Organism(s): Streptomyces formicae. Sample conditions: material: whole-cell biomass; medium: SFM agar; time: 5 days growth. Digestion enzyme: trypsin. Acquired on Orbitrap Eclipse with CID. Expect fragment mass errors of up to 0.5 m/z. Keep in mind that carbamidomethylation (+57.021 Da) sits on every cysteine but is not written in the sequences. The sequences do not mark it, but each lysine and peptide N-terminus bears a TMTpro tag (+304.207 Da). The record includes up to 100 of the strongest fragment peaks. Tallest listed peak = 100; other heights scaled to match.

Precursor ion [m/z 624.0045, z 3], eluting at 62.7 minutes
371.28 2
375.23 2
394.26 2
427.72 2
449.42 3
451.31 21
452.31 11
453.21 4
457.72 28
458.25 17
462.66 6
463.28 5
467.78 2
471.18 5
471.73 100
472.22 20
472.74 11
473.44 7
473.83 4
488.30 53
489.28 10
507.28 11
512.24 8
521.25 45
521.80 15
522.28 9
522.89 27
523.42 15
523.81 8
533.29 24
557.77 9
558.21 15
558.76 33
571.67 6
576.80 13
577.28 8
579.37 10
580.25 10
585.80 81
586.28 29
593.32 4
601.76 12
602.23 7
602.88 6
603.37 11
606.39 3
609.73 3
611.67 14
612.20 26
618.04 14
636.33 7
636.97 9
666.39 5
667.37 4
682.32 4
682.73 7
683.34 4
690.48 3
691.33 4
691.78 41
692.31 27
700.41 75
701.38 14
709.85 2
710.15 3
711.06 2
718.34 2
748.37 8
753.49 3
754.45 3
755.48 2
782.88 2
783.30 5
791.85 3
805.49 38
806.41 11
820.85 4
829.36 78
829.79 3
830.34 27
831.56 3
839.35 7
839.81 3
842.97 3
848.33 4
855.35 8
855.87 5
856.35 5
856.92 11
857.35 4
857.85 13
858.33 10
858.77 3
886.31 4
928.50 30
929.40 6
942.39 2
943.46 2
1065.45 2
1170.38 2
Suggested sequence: ALGSGDHVEPDLSIR
Confidence: almost certain, 99%
Could also be: none found
Modifications: only the fixed ones
Calculated mass: 1868.9917 Da
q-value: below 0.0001
Neutral mass: 1868.992 Da
What each peak is:
- y3, 375.23
- b7^2, 471.73
- y4, 488.30
- b8^2, 521.25
- y9^2, 533.29
- b9-H2O^2, 576.80
- b9^2, 585.80
- y5, 603.37
- p-H2O^3, 618.04
- b5, 690.48
- y13^2, 691.33
- b11^2, 692.31
- y6, 700.41
- y6 iso1, 701.38
- b13^2, 791.85
- b6, 805.49
- b6 iso1, 806.41
- y7, 829.36
- y8, 928.50
- y8 iso1, 929.40
- b7, 942.39